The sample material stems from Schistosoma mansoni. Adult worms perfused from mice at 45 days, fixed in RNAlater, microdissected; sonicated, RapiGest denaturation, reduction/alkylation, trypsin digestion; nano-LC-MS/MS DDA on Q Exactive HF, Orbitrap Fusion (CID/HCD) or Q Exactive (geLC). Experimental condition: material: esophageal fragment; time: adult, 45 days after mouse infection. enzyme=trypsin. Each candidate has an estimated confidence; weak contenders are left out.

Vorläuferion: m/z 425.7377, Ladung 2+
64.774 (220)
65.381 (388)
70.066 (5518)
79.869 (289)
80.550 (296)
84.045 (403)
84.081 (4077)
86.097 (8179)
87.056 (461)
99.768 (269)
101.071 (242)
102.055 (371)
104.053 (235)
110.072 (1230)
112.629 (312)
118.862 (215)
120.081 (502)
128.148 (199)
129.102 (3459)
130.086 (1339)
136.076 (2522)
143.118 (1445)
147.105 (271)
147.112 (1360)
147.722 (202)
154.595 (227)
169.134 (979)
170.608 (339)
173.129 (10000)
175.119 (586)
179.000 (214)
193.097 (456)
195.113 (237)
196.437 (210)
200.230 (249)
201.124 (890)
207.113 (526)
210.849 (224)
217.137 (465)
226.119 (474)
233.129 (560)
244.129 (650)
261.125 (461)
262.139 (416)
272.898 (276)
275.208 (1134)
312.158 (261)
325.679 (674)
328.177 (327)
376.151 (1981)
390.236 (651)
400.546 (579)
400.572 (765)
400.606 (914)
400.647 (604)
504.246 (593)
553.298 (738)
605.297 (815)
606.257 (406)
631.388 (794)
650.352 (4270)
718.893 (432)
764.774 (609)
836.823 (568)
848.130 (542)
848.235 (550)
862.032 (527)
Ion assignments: 147.112 -> y1, 275.208 -> y2, 390.236 -> y3, 553.298 -> y4, 650.352 -> y5, 325.679 -> y5²⁺, 201.124 -> b2, 129.102 -> y1-H2O, 130.086 -> y1-NH3, 173.129 -> a2, 233.129 -> internal PY-CO, 244.129 -> internal DK, 261.125 -> internal PY, 376.151 -> internal PYD, 504.246 -> internal PYDK, 70.066 -> immonium P, 84.081 -> immonium K-NH3, 86.097 -> immonium L/I, 136.076 -> immonium Y
Putative peptide: SIPYDKK
Conf.: confident
Mods: none
Theoretical neutral mass: 849.4596 Da
Intensity explained: 69%
Bonds covered: 5 of 6
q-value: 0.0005
Neutral mass: 849.461 Da
Order not shown by the fragments: S1-I2